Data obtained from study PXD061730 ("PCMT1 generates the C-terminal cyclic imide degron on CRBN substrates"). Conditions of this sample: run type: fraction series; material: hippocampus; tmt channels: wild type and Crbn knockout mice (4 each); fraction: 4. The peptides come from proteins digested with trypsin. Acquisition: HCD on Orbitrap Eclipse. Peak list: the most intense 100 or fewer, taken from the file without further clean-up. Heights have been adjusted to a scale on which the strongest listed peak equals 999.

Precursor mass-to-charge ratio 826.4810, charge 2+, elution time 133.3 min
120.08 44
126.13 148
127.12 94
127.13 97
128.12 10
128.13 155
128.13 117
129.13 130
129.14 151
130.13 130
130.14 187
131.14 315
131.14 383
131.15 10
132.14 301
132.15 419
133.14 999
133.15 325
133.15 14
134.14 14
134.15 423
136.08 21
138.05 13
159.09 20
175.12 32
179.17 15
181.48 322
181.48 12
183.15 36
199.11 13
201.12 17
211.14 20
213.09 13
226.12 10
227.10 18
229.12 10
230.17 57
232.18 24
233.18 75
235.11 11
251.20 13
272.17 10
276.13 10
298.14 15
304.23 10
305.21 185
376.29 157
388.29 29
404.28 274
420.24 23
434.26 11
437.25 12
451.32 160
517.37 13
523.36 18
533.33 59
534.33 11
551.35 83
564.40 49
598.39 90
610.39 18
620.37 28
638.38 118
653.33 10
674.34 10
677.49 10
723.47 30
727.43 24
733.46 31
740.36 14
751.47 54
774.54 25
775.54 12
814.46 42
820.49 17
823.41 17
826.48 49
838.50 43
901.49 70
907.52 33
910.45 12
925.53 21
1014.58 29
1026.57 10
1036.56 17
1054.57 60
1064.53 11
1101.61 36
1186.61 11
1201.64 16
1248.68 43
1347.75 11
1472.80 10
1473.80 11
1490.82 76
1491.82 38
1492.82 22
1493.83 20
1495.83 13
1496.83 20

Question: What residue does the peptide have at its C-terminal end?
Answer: Lysine (K).

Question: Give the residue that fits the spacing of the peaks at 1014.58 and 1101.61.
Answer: The peaks are 87.03 apart, matching serine (S) with residue mass 87.03.

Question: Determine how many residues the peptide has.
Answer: It has 9 residues.

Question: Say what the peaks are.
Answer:
- 120.08: immonium F
- 126.13: reporter ion
- 127.12: reporter ion
- 127.13: reporter ion
- 128.12: reporter ion
- 128.13: reporter ion
- 128.13: reporter ion
- 129.13: reporter ion
- 129.14: reporter ion
- 130.13: reporter ion
- 130.14: reporter ion
- 131.14: reporter ion
- 131.14: reporter ion
- 131.15: reporter ion
- 132.14: reporter ion
- 132.15: reporter ion
- 133.14: reporter ion
- 133.15: reporter ion
- 133.15: reporter ion
- 134.14: reporter ion
- 134.15: reporter ion
- 201.12: SL internal
- 235.11: FS internal
- 305.21: cleaved tag
- 376.29: a1
- 404.28: b1
- 451.32: y1
- 523.36: a2
- 551.35: b2
- 598.39: y2
- 610.39: a3
- 620.37: b3-H2O
- 638.38: b3
- 723.47: a4
- 727.43: y3
- 733.46: b4-H2O
- 751.47: b4
- 814.46: y4
- 820.49: b5-H2O
- 826.48: p^2+
- 838.50: b5
- 901.49: y5
- 907.52: b6-H2O
- 925.53: b6
- 1014.58: y6
- 1026.57: a7
- 1036.56: b7-H2O
- 1054.57: b7
- 1101.61: y7
- 1201.64: b8
- 1248.68: y8

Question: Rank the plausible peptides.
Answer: (tmtpro)-VFSLSSEFK(tmtpro)
Certainty: 0.99